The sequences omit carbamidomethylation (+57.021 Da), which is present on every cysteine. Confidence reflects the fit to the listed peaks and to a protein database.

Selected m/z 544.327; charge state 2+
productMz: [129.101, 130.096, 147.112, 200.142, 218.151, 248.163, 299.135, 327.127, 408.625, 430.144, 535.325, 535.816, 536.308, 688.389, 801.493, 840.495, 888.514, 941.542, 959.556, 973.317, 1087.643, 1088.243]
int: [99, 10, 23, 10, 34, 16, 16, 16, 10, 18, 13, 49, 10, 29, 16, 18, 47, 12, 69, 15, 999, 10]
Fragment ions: y1 +K at 147.112, y2 +T at 248.163, y6 at 688.389, y7 +L at 801.493, y8 +S at 888.514, y9 +A at 959.556, b2 +KA at 200.142, b8 at 840.495, b9 +T at 941.542, y1-18 at 129.101, precursor-18^2 at 535.325, precursor-17^2 at 535.816, precursor at 1087.643
Top candidate: KASLAQQITK 99%
Theoretical neutral mass: 1086.6397 Da | Explained intensity: 91% | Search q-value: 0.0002 | Neutral mass: 1086.639 Da | Residues whose order the peaks leave open: A5-I8

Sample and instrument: The digesting enzyme was trypsin. Spectra were acquired on TripleTOF 6600+.